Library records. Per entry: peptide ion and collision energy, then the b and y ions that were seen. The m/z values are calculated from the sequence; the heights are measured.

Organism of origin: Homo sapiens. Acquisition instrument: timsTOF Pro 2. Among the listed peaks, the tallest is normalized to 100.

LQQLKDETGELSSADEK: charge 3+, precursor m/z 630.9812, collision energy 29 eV
- m/z = 549.251, y = 87, ann = y5
- m/z = 571.788, y = 100, ann = b10^2
- m/z = 636.284, y = 94, ann = y6
- m/z = 749.368, y = 43, ann = y7
- m/z = 878.410, y = 91, ann = y8
- m/z = 935.432, y = 77, ann = y9
- m/z = 956.505, y = 63, ann = b8

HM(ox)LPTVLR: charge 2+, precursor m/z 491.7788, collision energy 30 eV
- m/z = 285.102, y = 49, ann = b2
- m/z = 398.186, y = 42, ann = b3
- m/z = 585.372, y = 100, ann = y5
- m/z = 698.456, y = 68, ann = y6
- m/z = 845.491, y = 56, ann = y7

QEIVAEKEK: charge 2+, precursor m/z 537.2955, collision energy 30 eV
- m/z = 258.108, y = 93, ann = b2
- m/z = 371.193, y = 43, ann = b3
- m/z = 404.250, y = 72, ann = y3
- m/z = 533.293, y = 30, ann = y4
- m/z = 604.330, y = 62, ann = y5
- m/z = 703.398, y = 100, ann = y6
- m/z = 816.483, y = 96, ann = y7
- m/z = 945.525, y = 29, ann = y8

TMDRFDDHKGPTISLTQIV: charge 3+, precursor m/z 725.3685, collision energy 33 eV
- m/z = 359.229, y = 56, ann = y3
- m/z = 460.277, y = 62, ann = y4
- m/z = 573.753, y = 50, ann = b9^2
- m/z = 602.264, y = 70, ann = b10^2
- m/z = 651.292, y = 35, ann = b5
- m/z = 660.393, y = 47, ann = y6
- m/z = 757.856, y = 100, ann = b13^2
- m/z = 801.372, y = 43, ann = b14^2
- m/z = 881.346, y = 34, ann = b7
- m/z = 908.438, y = 92, ann = b16^2
- m/z = 971.505, y = 83, ann = y17^2
- m/z = 972.468, y = 74, ann = b17^2
- m/z = 1146.500, y = 54, ann = b9

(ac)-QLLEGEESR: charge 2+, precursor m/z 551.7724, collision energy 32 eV
- m/z = 391.194, y = 80, ann = y3
- m/z = 520.236, y = 28, ann = y4
- m/z = 577.258, y = 100, ann = y5
- m/z = 706.300, y = 65, ann = y6
- m/z = 819.384, y = 78, ann = y7
- m/z = 932.468, y = 39, ann = y8

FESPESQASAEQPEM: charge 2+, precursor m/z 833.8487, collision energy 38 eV
- m/z = 279.101, y = 49, ann = y2
- m/z = 364.150, y = 67, ann = b3
- m/z = 376.154, y = 100, ann = y3
- m/z = 504.212, y = 41, ann = y4
- m/z = 590.246, y = 27, ann = b5
- m/z = 633.255, y = 40, ann = y5
- m/z = 677.278, y = 37, ann = b6
- m/z = 704.292, y = 52, ann = y6
- m/z = 791.324, y = 58, ann = y7
- m/z = 805.336, y = 33, ann = b7
- m/z = 862.361, y = 21, ann = y8
- m/z = 876.373, y = 33, ann = b8
- m/z = 963.405, y = 38, ann = b9
- m/z = 1034.443, y = 44, ann = b10
- m/z = 1163.485, y = 33, ann = b11
- m/z = 1291.544, y = 57, ann = b12
- m/z = 1517.639, y = 35, ann = b14

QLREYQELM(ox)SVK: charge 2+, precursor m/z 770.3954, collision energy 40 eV
- m/z = 333.213, y = 100, ann = y3
- m/z = 480.249, y = 75, ann = y4
- m/z = 818.416, y = 83, ann = b6
- m/z = 947.458, y = 54, ann = b7
- m/z = 1294.610, y = 26, ann = b10
- m/z = 1393.678, y = 71, ann = b11

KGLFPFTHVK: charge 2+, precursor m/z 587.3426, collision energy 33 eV
- m/z = 383.240, y = 58, ann = y3
- m/z = 446.276, y = 60, ann = b4
- m/z = 484.288, y = 60, ann = y4
- m/z = 543.329, y = 48, ann = b5
- m/z = 690.397, y = 100, ann = b6
- m/z = 728.409, y = 71, ann = y6
- m/z = 791.445, y = 96, ann = b7
- m/z = 875.477, y = 48, ann = y7
- m/z = 928.504, y = 54, ann = b8
- m/z = 1027.572, y = 43, ann = b9
- m/z = 1045.583, y = 31, ann = y9

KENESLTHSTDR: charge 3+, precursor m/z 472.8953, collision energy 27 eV
- m/z = 308.146, y = 100, ann = y5^2
- m/z = 358.670, y = 89, ann = y6^2
- m/z = 391.194, y = 43, ann = y3
- m/z = 458.728, y = 34, ann = y8^2
- m/z = 478.226, y = 83, ann = y4
- m/z = 513.746, y = 83, ann = b9^2
- m/z = 523.249, y = 18, ann = y9^2
- m/z = 615.284, y = 53, ann = y5
- m/z = 644.792, y = 69, ann = y11^2
- m/z = 701.346, y = 41, ann = b6
- m/z = 716.332, y = 69, ann = y6
- m/z = 802.394, y = 37, ann = b7
- m/z = 916.448, y = 23, ann = y8

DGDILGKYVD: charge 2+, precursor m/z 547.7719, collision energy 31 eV
- m/z = 288.083, y = 79, ann = b3
- m/z = 396.177, y = 31, ann = y3
- m/z = 401.167, y = 20, ann = b4
- m/z = 514.251, y = 51, ann = b5
- m/z = 524.271, y = 56, ann = y4
- m/z = 571.272, y = 35, ann = b6
- m/z = 581.293, y = 82, ann = y5
- m/z = 694.377, y = 98, ann = y6
- m/z = 699.367, y = 54, ann = b7
- m/z = 807.461, y = 35, ann = y7
- m/z = 862.430, y = 100, ann = b8
- m/z = 922.488, y = 36, ann = y8
- m/z = 961.499, y = 53, ann = b9
- m/z = 979.509, y = 39, ann = y9